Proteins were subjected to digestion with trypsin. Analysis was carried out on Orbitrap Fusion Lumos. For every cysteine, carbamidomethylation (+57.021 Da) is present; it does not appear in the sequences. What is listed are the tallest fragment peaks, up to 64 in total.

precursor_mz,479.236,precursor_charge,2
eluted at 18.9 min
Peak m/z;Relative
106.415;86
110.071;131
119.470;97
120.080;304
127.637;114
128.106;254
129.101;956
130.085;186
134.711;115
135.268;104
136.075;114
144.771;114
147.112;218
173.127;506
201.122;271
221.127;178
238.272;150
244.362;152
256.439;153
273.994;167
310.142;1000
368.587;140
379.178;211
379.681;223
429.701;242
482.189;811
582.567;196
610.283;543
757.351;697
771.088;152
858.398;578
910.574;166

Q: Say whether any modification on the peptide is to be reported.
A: Affirmative: dioxidation on M7.

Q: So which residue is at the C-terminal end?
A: It is lysine (K).

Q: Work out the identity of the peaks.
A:
- y1, 147.11
- y2, 310.14
- y4, 482.19
- y5, 610.28
- y6, 757.35
- y6++, 379.18
- y7, 858.40
- y7++, 429.70
- b2, 201.12
- y1-H2O, 129.10
- y1-NH3, 130.09
- a2, 173.13
- F immonium, 120.08

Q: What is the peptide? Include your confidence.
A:
  VTFKGDM[+31.9898]K - 90%